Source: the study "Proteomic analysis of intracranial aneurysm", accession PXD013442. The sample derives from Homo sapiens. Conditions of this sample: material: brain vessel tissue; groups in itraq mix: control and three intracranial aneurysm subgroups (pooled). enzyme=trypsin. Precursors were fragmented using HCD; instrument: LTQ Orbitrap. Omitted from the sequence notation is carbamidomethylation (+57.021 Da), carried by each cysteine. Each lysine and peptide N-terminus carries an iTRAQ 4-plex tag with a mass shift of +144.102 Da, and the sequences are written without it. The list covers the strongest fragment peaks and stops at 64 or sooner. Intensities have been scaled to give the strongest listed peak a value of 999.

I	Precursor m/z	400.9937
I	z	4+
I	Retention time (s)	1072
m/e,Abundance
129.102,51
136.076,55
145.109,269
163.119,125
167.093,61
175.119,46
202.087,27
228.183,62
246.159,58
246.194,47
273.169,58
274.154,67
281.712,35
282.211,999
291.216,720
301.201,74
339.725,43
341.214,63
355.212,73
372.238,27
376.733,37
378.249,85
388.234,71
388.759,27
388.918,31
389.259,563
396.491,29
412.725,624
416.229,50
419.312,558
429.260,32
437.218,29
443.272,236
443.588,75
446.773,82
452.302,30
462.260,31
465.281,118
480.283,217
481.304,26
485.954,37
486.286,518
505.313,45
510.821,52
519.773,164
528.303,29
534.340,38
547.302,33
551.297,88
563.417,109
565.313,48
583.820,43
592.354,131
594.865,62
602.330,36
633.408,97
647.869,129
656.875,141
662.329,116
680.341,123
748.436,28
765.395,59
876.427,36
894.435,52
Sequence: EYKDVDKK [highly likely]
Formula: C61[13C]12H121N15[15N]4O20; Monoisotopic mass: 1599.9319 Da; Explained intensity: 54%; Source protein: Adenylyl cyclase-associated protein 1 (CAP1, Q01518); Location: 171-178; Neutral mass: 1599.946 Da; Stretches of unproven order: none
Fragment matches: imm. Y 136.08 | cleaved tag 145.11 | a1 246.16 | b1 274.15 | y2^2 282.21 | y1 291.22 | y3^2 339.73 | b3^2 355.21 | int. KD 388.23 | y6^3 388.92 | y4^2 389.26 | precursor-18^4 396.49 | b4^2 412.73 | b2 437.22 | y7^3 443.27 | y5^2 446.77 | b5^2 462.26 | b6^2 519.77 | int. YKD 551.30 | y2 563.42 | int. KDVD 602.33